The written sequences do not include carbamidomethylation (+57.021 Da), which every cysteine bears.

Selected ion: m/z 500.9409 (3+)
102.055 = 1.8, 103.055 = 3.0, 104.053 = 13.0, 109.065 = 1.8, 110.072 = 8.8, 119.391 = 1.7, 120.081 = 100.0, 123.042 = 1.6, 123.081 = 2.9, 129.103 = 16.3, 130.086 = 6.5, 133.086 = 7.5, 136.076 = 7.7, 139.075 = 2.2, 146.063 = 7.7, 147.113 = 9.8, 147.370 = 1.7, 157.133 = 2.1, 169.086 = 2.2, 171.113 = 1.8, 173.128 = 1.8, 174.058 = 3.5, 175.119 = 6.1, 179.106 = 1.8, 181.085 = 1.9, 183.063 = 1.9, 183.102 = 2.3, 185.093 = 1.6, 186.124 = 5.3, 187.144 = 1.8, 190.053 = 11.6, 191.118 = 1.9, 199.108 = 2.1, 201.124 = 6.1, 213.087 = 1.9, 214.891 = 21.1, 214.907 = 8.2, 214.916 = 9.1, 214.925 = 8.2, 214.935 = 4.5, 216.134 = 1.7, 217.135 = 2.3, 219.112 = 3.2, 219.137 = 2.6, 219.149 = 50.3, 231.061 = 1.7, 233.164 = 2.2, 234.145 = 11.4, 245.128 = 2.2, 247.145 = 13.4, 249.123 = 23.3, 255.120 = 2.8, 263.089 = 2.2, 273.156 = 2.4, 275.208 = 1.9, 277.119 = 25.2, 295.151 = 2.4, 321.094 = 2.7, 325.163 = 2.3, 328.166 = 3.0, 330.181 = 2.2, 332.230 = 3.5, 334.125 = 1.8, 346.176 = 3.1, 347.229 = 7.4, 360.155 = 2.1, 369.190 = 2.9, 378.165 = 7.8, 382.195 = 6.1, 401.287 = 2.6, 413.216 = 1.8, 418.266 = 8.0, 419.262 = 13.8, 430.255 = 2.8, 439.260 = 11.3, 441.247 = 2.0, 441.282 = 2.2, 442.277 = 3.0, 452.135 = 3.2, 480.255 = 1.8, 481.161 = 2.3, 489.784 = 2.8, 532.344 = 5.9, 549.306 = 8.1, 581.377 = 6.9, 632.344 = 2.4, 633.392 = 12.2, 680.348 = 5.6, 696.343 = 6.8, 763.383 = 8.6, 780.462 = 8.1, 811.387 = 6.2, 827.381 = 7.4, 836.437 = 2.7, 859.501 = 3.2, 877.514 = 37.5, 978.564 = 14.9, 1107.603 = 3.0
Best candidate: FVFETPFTLSGKK
Est. probability: 99%
Modifications: none
Chemical formula: C73H109N15O19
Monoisotopic mass: 1499.8024 Da
Mass error: -1.0 ppm
Share of listed intensity explained: 59%
Backbone bonds with an ion: 11 of 12
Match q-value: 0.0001
Precursor neutral mass: 1499.801 Da
Residues whose order the peaks leave open: F1-V2
Fragment ions: 102.06 [Imm-E]; 120.08 [Imm-F]; 129.10 [y1-H2O]; 130.09 [y1-NH3]; 147.11 [y1]; 171.11 [TP-CO internal]; 173.13 [LS-CO internal]; 186.12 [GK internal]; 199.11 [TP internal]; 201.12 [LS internal]; 217.14 [PF-CO internal]; 219.15 [a2]; 245.13 [PF internal]; 247.15 [b2]; 249.12 [FT internal]; 273.16 [SGK internal]; 275.21 [y2]; 277.12 [FE internal]; 328.17 [TPF-H2O internal]; 332.23 [y3]; 346.18 [TPF internal]; 360.16 [FET-H2O internal]; 378.17 [FET internal]; 419.26 [y4]; 430.26 [y8-H2O++]; 439.26 [y8++]; 489.78 [y9++]; 532.34 [y5]; 633.39 [y6]; 780.46 [y7]; 859.50 [y8-H2O]; 877.51 [y8]; 978.56 [y9]; 1107.60 [y10]

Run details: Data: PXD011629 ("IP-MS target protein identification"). Conditions of this sample: material: SDS-PAGE gel band of immunoprecipitate; treatment: immunoprecipitation with monoclonal antibody; extract: antibody pull-down, in-gel digest. Protease: trypsin. Spectra were acquired by HCD fragmentation.